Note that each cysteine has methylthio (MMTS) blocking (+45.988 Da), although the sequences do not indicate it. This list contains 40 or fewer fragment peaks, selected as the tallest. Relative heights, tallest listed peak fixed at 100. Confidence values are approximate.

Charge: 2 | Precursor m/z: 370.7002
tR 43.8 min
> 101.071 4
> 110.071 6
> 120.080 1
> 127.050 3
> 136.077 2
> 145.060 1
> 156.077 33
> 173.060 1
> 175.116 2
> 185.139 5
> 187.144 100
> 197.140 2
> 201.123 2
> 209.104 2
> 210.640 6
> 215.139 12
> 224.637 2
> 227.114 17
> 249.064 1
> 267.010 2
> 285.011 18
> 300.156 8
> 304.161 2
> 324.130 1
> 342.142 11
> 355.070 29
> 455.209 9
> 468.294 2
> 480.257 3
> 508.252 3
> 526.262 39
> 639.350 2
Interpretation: TIALDAH
Reliability: secure, 98%
Molecular formula: C32H53N9O11
Error: -0.8 ppm
Bond coverage: 5 of 6
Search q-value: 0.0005
Protein: Venom allergen/ancylostoma secreted protein-like 12 (G4XWY0)
Protein positions: 268-274
Species: Heligmosomoides polygyrus
Neutral mass: 739.386 Da
Peptide ends: one end was not made by the enzyme
Stretches of unproven order: A3-L4
Explained peaks: 156.077 -> y1 +H; 227.114 -> y2 +A; 342.142 -> y3 +D; 526.262 -> y5 +AL; 639.350 -> y6 +I; 215.139 -> b2 +TI; 209.104 -> y2-H2O; 324.130 -> y3-H2O; 508.252 -> y5-H2O; 187.144 -> a2; 300.156 -> int. ALD; 110.071 -> imm(H)

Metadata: The sample material stems from Heligmosomoides polygyrus bakeri. Protein cleavage by trypsin. For these measurements the instrument was LTQ Orbitrap Elite.